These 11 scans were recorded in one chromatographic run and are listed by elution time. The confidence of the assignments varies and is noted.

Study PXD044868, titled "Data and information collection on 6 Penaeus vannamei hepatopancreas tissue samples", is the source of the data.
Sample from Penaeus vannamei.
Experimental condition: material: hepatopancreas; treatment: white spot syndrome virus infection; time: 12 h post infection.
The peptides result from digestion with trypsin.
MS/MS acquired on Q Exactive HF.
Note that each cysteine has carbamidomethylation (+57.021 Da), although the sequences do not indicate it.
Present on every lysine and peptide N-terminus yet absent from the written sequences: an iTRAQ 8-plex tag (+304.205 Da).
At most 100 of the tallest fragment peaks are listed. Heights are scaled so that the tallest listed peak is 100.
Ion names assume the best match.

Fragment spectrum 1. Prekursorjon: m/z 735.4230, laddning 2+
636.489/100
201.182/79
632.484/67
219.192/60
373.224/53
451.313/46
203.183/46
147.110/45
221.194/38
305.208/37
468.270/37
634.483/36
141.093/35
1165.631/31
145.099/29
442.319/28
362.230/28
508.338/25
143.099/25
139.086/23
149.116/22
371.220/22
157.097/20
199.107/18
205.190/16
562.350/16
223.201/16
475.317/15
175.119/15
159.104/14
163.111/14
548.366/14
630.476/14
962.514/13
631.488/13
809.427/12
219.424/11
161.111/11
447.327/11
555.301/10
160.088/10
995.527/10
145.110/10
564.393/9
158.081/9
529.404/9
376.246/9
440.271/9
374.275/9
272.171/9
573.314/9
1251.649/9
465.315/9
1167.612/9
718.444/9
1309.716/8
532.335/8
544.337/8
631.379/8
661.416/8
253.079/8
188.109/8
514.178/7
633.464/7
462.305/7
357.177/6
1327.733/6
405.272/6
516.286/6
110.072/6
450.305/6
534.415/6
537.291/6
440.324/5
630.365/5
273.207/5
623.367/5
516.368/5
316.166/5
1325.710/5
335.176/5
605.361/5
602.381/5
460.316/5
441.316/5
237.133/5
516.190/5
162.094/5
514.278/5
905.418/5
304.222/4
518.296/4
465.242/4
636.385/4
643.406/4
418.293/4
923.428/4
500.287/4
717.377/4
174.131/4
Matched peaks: 451.313 = y1, 508.338 = y2, 623.367 = y3, 809.427 = y5, 995.527 = y7, 362.230 = b1, 475.317 = b2, 562.350 = b3, 661.416 = b4, 718.444 = b5, 962.514 = b7, 605.361 = y3-18, 544.337 = b3-18, 643.406 = b4-18, 447.327 = a2
Assignment: GLSVGEDGK (highly likely, 90%)

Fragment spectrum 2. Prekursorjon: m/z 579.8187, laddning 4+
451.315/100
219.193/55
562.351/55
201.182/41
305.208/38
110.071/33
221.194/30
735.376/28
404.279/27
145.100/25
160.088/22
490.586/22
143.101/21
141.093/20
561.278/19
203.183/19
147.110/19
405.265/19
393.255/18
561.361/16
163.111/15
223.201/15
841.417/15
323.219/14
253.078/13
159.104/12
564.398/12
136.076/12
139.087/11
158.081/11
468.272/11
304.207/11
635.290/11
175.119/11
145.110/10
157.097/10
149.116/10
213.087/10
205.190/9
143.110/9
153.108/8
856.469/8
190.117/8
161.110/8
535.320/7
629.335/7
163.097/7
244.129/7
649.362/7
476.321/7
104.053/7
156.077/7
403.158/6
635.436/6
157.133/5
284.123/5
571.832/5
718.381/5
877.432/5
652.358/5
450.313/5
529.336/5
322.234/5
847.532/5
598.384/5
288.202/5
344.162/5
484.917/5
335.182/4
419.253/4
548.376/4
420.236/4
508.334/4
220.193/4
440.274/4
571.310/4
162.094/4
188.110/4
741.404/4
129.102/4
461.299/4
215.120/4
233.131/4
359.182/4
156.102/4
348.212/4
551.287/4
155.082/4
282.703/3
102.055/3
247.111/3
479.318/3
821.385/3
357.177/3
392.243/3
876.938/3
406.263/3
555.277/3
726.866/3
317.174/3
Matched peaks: 451.315 = y1, 564.398 = y2, 282.703 = y2(2+), 635.436 = y3, 741.404 = y10(2+), 404.279 = b1, 535.320 = b2, 649.362 = b3, 629.335 = b8(2+), 735.376 = b10(2+), 490.586 = b10(3+), 841.417 = b12(2+), 561.278 = b12(3+), 876.938 = b13(2+), 718.381 = b4-18, 726.866 = b10-17(2+), 284.123 = internal-PDA, 102.055 = Imm-E, 104.053 = Imm-M, 110.071 = Imm-H, 877.432 = b13(2+) M+1
Assignment: VMNSVHREPDPDAIK (almost certain, 99%)

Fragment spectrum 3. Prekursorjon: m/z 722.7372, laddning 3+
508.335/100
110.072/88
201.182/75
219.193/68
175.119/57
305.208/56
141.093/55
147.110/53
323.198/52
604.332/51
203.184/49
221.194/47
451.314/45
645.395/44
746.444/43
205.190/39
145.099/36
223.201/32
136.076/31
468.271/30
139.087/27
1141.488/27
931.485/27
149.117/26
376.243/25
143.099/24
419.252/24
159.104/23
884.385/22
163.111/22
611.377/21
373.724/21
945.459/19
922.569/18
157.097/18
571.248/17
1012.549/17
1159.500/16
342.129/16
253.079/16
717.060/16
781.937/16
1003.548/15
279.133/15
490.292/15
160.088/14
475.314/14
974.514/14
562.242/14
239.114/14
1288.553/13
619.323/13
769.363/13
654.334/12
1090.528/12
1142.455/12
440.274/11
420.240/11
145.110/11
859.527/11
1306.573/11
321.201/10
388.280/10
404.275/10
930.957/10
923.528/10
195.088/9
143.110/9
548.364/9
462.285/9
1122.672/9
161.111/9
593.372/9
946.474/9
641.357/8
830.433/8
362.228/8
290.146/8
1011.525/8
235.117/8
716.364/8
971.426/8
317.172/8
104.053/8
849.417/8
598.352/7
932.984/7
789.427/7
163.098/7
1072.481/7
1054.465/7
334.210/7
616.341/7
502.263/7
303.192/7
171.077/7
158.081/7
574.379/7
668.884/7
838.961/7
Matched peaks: 175.119 = y1, 290.146 = y2, 922.569 = y5, 1122.672 = y7, 611.377 = y8(2+), 668.884 = y9(2+), 781.937 = y11(2+), 838.961 = y12(2+), 419.252 = b1, 490.292 = b2, 604.332 = b3, 830.433 = b5, 945.459 = b6, 717.060 = p-17(3+)
Assignment: NANPEDVTVSLKDR (highly likely, 90%)
Probably mixed in: YGEDDSTSFITHGK (3+, m/z 722.36): 645.395 = y3, 746.444 = y4, 769.363 = b4, 859.527 = y5, 971.426 = b6, 1159.500 = b8, 1306.573 = b9

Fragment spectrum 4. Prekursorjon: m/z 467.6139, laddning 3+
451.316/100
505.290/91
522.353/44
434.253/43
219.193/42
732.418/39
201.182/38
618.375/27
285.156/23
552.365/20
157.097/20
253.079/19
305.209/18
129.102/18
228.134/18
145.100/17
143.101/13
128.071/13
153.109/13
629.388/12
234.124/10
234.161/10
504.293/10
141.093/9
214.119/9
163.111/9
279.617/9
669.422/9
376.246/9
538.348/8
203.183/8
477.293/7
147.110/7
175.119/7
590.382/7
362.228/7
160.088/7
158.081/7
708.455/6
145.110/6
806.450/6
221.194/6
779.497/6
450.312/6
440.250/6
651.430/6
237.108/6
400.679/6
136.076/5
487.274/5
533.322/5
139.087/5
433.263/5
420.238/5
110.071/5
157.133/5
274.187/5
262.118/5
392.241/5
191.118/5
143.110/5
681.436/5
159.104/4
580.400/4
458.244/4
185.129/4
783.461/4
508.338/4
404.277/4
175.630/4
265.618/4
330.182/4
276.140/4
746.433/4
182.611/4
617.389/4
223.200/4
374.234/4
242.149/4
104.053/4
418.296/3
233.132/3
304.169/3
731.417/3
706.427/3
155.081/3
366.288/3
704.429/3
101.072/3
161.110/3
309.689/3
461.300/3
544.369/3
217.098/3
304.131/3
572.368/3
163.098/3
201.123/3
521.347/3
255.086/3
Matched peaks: 451.316 = y1, 522.353 = y2, 669.422 = y3, 783.461 = y4, 434.253 = b1, 505.290 = b2, 618.375 = b3, 732.418 = b4, 487.274 = b2-18, 477.293 = a2, 590.382 = a3, 305.209 = whole tag
Assignment: EAINFAK (almost certain, 99%)

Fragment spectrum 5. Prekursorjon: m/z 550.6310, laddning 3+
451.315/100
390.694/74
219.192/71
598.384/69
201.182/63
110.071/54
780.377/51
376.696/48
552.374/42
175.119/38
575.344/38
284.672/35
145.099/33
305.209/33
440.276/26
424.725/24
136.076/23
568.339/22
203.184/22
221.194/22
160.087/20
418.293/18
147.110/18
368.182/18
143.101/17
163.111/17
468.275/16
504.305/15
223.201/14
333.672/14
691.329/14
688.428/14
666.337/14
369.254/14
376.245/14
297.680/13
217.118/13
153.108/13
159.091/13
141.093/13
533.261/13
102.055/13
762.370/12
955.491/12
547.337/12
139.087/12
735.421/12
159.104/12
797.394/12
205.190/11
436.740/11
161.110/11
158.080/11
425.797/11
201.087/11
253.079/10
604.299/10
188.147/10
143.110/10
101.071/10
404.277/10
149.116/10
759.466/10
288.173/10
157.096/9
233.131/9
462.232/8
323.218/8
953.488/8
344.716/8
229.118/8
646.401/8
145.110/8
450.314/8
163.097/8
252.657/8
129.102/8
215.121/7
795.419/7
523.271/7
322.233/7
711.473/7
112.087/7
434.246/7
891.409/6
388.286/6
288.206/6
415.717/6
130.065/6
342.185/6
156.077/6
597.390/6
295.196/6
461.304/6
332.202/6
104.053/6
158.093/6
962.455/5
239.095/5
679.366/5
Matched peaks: 175.119 = y1, 462.232 = y4, 533.261 = y5, 604.299 = y6, 691.329 = y7, 762.370 = y8, 891.409 = y9, 962.455 = y10, 376.245 = b1, 504.305 = b2, 575.344 = b3, 688.428 = b4, 759.466 = b5, 158.093 = y1-17, 547.337 = a3, 101.071 = Imm-Q, 102.055 = Imm-E, 112.087 = Imm-R-17, 305.209 = whole tag
Assignment: AQALAEASAASAER (highly likely, 90%)

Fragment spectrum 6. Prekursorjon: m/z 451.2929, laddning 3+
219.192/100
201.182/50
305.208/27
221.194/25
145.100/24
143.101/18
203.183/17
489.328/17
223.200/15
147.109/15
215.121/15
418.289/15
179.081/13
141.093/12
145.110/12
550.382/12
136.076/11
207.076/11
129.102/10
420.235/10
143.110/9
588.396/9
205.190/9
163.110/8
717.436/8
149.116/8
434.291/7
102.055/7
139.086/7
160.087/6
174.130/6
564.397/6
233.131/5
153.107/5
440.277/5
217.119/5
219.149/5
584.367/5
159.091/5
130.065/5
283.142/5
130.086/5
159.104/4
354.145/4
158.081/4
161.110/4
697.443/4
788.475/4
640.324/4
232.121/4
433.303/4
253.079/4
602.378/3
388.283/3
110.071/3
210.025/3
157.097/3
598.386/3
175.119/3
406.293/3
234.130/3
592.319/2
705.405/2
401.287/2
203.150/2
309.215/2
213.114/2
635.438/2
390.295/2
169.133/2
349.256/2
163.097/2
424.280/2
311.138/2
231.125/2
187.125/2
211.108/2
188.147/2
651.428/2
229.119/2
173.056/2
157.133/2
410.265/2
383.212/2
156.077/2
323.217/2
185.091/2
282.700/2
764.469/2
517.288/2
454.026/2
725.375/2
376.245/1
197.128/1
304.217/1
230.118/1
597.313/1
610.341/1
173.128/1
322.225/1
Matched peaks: 564.397 = y2, 282.700 = y2(2+), 635.438 = y3, 764.469 = y4, 376.245 = b1, 588.396 = b3, 717.436 = b4, 788.475 = b5, 433.303 = y1-18, 434.291 = y1-17, 102.055 = Imm-E, 305.208 = whole tag
Assignment: AVLEALK (about even, 40%); AVIEALK (about even, 40%)
Leucine and isoleucine cannot be told apart here.

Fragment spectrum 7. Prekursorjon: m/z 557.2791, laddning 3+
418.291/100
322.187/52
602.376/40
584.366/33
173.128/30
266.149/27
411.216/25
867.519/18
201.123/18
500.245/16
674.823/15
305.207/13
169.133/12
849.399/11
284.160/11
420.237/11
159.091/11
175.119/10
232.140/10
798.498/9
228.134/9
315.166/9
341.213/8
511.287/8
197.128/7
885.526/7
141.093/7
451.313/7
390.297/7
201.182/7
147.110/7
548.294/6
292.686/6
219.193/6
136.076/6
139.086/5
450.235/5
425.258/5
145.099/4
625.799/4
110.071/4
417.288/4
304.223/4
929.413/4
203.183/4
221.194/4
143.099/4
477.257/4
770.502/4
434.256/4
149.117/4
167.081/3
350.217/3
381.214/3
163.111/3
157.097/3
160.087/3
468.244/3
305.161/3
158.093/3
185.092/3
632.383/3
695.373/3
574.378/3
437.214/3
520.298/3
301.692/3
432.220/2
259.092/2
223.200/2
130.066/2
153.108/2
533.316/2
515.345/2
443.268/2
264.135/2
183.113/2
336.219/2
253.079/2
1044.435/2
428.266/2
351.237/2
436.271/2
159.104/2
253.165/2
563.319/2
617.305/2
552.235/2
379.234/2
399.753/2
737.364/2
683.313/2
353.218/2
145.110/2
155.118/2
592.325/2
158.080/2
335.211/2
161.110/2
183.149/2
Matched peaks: 175.119 = y1, 322.187 = y2, 437.214 = y3, 552.235 = y4, 411.216 = y6(2+), 625.799 = y10(2+), 420.237 = b1, 477.257 = b2, 548.294 = b3, 849.399 = b5, 617.305 = b8(2+), 674.823 = b9(2+), 158.093 = y1-17, 305.161 = y2-17, 520.298 = a3, 500.245 = internal-DLRD, 159.091 = Imm-W
Assignment: DGAWDLRDDFR (almost certain, 99%)

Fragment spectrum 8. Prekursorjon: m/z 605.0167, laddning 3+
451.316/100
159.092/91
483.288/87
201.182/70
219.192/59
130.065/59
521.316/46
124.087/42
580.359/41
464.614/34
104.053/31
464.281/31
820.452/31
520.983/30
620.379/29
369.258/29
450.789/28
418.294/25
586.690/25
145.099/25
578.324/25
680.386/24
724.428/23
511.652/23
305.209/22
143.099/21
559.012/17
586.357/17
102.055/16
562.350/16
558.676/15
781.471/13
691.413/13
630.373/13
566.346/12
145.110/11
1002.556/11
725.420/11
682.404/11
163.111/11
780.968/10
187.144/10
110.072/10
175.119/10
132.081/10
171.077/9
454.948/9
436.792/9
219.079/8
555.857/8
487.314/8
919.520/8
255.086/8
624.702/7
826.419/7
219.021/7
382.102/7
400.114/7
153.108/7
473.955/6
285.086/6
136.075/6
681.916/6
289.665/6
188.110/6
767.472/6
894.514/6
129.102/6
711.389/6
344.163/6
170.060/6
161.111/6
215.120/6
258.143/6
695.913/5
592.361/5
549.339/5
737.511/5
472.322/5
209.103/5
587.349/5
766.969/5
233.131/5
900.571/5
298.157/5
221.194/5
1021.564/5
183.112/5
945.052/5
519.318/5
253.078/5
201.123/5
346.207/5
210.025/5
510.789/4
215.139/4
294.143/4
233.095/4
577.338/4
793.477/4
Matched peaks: 451.316 = y1, 566.346 = y2, 680.386 = y3, 793.477 = y4, 894.514 = y5, 418.294 = b1, 578.324 = b2, 691.413 = b3, 820.452 = b4, 919.520 = b5, 1002.556 = b6-18, 102.055 = Imm-E
Assignment: LCIEVTINDK (almost certain, 99%)

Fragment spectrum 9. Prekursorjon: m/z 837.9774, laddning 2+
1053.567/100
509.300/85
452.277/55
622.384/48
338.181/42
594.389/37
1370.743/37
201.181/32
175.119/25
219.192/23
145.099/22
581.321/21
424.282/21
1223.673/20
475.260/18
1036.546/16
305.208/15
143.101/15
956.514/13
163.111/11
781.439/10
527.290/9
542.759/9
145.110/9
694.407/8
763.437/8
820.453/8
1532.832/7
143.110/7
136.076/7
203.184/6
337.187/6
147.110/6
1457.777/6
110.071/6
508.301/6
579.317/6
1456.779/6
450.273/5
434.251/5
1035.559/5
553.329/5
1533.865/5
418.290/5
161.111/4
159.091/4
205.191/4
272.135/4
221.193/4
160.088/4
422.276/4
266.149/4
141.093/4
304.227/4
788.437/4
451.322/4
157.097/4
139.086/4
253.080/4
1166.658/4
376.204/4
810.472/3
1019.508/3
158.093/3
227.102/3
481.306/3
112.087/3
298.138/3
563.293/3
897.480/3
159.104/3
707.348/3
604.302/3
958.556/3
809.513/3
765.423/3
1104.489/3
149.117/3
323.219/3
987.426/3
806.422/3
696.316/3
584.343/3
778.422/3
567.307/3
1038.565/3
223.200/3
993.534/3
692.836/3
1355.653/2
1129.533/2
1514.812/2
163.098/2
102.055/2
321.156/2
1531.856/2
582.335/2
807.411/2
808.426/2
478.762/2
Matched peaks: 175.119 = y1, 475.260 = y4, 604.302 = y5, 788.437 = y7, 956.514 = y9, 478.762 = y9(2+), 1053.567 = y10, 527.290 = y10(2+), 1166.658 = y11, 1223.673 = y12, 452.277 = b1, 509.300 = b2, 622.384 = b3, 958.556 = b7, 158.093 = y1-17, 272.135 = y2-17, 1035.559 = y10-18, 1036.546 = y10-17, 424.282 = a1, 481.306 = a2, 594.389 = a3, 266.149 = internal-PPA, 337.187 = internal-PPAA, 450.273 = internal-PPAAI, 579.317 = internal-PPAAIE, 102.055 = Imm-E, 112.087 = Imm-R-17
Assignment: FGIPPAAIESVNR (almost certain, 99%)

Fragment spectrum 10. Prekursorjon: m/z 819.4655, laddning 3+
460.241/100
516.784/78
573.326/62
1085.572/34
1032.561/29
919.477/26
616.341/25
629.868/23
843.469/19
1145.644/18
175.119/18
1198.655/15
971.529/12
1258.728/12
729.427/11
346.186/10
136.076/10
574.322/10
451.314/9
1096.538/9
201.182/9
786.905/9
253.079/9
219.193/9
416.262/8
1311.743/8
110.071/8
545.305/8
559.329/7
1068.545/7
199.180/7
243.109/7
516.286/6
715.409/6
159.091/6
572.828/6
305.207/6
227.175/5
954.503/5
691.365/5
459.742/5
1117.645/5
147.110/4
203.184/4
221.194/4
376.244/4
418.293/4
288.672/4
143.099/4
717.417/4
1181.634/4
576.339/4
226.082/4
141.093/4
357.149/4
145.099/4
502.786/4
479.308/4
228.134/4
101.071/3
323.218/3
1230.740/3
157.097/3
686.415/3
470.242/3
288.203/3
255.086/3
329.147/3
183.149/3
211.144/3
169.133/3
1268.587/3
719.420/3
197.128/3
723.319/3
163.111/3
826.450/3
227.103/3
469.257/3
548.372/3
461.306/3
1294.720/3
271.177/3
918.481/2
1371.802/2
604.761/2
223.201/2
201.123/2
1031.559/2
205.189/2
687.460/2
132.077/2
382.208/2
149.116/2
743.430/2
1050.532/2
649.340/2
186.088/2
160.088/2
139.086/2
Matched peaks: 175.119 = y1, 288.203 = y2, 416.262 = y3, 545.305 = y4, 616.341 = y5, 729.427 = y6, 843.469 = y7, 971.529 = y8, 1085.572 = y9, 1198.655 = y10, 1311.743 = y11, 461.306 = b1, 576.339 = b2, 288.672 = b2(2+), 691.365 = b3, 346.186 = b3(2+), 919.477 = b5, 460.241 = b5(2+), 1032.561 = b6, 516.784 = b6(2+), 1145.644 = b7, 573.326 = b7(2+), 1258.728 = b8, 629.868 = b8(2+), 1371.802 = b9, 686.415 = b9(2+), 743.430 = b10(2+), 271.177 = y2-17, 826.450 = y7-17, 954.503 = y8-17, 1068.545 = y9-17, 1181.634 = y10-17, 1294.720 = y11-17, 1117.645 = a7, 1230.740 = a8, 199.180 = internal-II-28, 227.175 = internal-II, 228.134 = internal-IN, 243.109 = internal-NQ, 329.147 = internal-AEQ, 357.149 = internal-NQN, 101.071 = Imm-Q
Assignment: RDDIDIILINQNIAEQIR (almost certain, 99%)

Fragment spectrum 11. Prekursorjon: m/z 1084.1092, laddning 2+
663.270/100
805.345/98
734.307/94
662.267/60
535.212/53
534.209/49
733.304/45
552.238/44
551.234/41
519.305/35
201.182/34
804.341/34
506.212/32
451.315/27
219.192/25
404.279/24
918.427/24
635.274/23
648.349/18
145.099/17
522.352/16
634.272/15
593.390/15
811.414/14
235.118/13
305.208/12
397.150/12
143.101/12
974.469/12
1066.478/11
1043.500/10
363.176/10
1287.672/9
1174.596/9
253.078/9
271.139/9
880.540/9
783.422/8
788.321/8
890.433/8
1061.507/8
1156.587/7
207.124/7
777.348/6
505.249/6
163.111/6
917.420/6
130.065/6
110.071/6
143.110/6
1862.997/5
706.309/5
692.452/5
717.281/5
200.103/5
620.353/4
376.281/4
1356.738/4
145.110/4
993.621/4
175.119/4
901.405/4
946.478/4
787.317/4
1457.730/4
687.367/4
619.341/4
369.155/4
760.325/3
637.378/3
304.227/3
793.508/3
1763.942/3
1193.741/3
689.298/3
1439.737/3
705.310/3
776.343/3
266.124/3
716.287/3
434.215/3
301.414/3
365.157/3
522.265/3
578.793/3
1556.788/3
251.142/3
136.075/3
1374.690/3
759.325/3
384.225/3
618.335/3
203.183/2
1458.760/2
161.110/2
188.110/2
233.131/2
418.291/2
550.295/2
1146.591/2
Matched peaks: 451.315 = y1, 522.352 = y2, 593.390 = y3, 692.452 = y4, 793.508 = y5, 880.540 = y6, 993.621 = y7, 1193.741 = y9, 1763.942 = y13, 404.279 = b1, 519.305 = b2, 648.349 = b3, 811.414 = b4, 974.469 = b5, 1061.507 = b6, 1174.596 = b7, 1287.672 = b8, 1374.690 = b9, 1043.500 = b6-18, 1156.587 = b7-18, 1457.730 = b10-18, 1556.788 = b11-18, 376.281 = a1, 620.353 = a3, 946.478 = a5, 1146.591 = a7, 136.075 = Imm-Y
Assignment: VDEYYSLLSTVAAK (almost certain, 99%)